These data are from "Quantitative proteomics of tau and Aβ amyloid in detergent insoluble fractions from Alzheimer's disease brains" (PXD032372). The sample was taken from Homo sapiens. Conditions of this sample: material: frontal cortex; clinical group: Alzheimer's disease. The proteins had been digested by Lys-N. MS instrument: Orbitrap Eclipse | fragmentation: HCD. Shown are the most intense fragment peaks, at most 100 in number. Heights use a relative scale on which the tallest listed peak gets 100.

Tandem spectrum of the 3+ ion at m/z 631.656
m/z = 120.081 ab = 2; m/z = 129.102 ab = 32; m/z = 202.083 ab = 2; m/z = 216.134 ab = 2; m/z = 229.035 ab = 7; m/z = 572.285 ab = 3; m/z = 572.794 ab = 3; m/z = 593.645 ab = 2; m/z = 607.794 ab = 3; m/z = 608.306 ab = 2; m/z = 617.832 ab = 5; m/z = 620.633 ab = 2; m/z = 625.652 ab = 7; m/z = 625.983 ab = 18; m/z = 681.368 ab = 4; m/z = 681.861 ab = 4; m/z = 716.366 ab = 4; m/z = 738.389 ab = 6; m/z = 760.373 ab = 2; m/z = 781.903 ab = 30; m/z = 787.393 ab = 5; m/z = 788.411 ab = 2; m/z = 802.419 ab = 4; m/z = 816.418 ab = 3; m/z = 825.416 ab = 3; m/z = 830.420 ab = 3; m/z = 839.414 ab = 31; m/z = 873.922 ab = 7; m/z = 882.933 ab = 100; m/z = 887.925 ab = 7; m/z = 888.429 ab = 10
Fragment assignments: y17(2+) at 882.933 | y16(2+) at 839.414 | y15(2+) at 781.903 | precursor-NH3(3+) at 625.983 | precursor-H2O(3+) at 625.652 | y17-H2O(2+) at 873.922 | b14(2+) at 738.389 | y7 at 716.366 | y13(2+) at 681.368 | y16-H2O(2+) at 830.420 | imm. F at 120.081 | b2 at 216.134 | internal-SN at 202.083
Interpretation: KSDSNASFLRAARAGNLD [probable]
Mods: none | Calculated mass: 1891.9500 Da | Protein match: Ankyrin-2 (ANK2, Q01484) | Protein positions: 28-45 | Observed mass: 1891.946 Da | Residues whose order the peaks leave open: S4-N5, A6-A11, A12-A14, G15-D18